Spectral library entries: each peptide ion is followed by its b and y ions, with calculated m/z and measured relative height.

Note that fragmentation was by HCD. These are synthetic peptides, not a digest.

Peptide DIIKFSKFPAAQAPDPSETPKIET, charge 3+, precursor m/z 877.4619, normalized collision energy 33
120.066 101 y1
229.118 999 b2
342.202 268 b3
362.192 67 y3
470.297 70 b4
490.284 134 b8++
490.287 134 y4
501.261 375 y9++
538.811 52 b9++
587.340 987 y5
607.301 218 y11++
617.366 310 b5
688.388 220 y6
704.398 159 b6
709.396 180 b13++
815.435 206 b15++
832.493 104 b7
904.462 129 y8
979.561 224 b8
1001.515 942 y9
1076.614 207 b9
1116.542 107 y10
1213.595 527 y11
1218.688 83 b11
1284.632 135 y12
1417.784 84 b13

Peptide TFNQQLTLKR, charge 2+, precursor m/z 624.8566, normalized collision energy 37
175.119 707 y1
249.123 418 b2
303.214 160 y2
363.166 105 b3
416.298 206 y3
491.225 72 b4
500.799 114 y8++
517.346 581 y4
574.333 33 y9++
630.430 751 y5
758.488 766 y6
886.547 539 y7
1000.590 999 y8

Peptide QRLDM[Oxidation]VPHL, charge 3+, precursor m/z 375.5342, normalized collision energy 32
132.102 255 y1
183.610 31 y3++
257.143 57 b4++
269.161 999 y2
285.167 133 b2
366.214 910 y3
398.251 127 b3
465.282 89 y4
497.250 296 b8++
513.278 794 b4
660.313 198 b5

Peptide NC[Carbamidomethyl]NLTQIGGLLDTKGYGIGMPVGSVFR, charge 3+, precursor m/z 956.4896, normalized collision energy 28
175.119 154 y1
275.081 999 b2
322.187 53 y2
381.219 74 y7++
389.124 539 b3
421.256 30 y3
502.208 362 b4
508.288 29 y4
565.309 168 y5
603.255 121 b5
664.378 45 y6
731.314 75 b6
734.392 44 y14++
761.430 791 y7
784.916 128 y15++
842.430 77 y16++
844.398 113 b7
892.471 132 y8
898.972 44 y17++
949.492 618 y9
955.514 24 y18++
984.025 69 y19++
1012.535 313 y20++
1062.576 110 y10
1069.077 124 y21++
1119.598 312 y11
1133.107 54 y22++
1152.080 30 b22++
1184.609 890 b11
1240.172 35 y24++
1282.661 112 y12
1297.194 31 y25++
1339.683 350 y13
1467.778 60 y14
1568.825 53 y15
1683.852 32 y16

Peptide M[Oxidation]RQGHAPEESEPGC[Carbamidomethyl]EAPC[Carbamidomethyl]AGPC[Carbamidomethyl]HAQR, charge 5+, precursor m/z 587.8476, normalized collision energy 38
175.119 292 y1
256.140 45 y4++
303.178 113 y2
313.645 92 b5++
349.164 90 b6++
374.215 292 y3
384.682 168 y6++
385.171 190 y10+++
413.193 131 y7++
448.711 133 y8++
462.211 208 b8++
511.274 199 y4
526.733 254 b9++
528.727 358 y9++
556.566 47 y15+++
570.249 238 b10++
577.253 999 y10++
612.772 140 y11++
626.283 357 b5
634.770 455 b11++
671.304 144 y5
683.296 55 b12++
697.320 560 b6
711.807 124 b13++
768.357 307 y6
785.819 77 y14++
825.378 548 y7
896.416 431 y8
1056.446 238 y9
1153.499 131 y10
1224.536 51 y11
1252.510 63 y23++
1268.532 69 b11

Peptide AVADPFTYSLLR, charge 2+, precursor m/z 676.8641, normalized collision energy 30
171.113 429 b2
175.119 44 y1
242.150 88 b3
288.203 20 y2
357.177 104 b4
401.287 18 y3
450.253 3 y7++
454.230 10 b5
488.319 79 y4
498.779 381 y8++
556.293 37 y9++
601.298 8 b6
651.382 143 y5
702.346 9 b7
752.430 259 y6
865.409 3 b8
899.499 153 y7
996.551 999 y8
1111.578 172 y9
1182.615 317 y10

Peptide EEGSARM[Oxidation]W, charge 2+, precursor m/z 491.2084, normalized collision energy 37
205.097 171 y1
259.092 122 b2
316.114 18 b3
333.655 76 y5++
352.133 89 y2
508.234 365 y3
579.271 654 y4
630.284 97 b6
666.303 230 y5
723.324 999 y6
777.320 16 b7
852.367 69 y7

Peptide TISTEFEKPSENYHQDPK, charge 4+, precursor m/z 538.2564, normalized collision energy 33
147.113 112 y1
215.139 138 b2
244.166 999 y2
302.171 11 b3
451.212 5 y7++
487.251 13 y4
583.269 7 y14+++
607.775 45 y10++
616.951 8 y15+++
624.310 28 y5
625.301 9 b11++
645.962 35 y16+++
671.823 29 y11++
679.330 6 b6
736.344 17 y12++
809.878 38 y13++
874.400 32 y14++
901.416 6 y7
1214.544 35 y10

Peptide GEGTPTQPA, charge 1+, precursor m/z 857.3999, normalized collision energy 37
187.071 666 b2
187.108 999 y2
244.093 267 b3
315.166 104 y3
345.140 462 b4
442.193 71 b5
513.267 327 y5
543.241 75 b6
671.299 72 b7

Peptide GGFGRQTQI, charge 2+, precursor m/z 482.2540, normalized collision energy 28
115.050 186 b2
132.102 602 y1
260.160 119 y2
262.119 164 b3
302.154 65 b6++
319.140 45 b4
352.677 328 b7++
416.707 417 b8++
425.233 274 y7++
475.241 280 b5
489.267 60 y4
603.300 497 b6
645.368 88 y5
702.389 737 y6
704.347 749 b7
832.406 999 b8
849.458 89 y7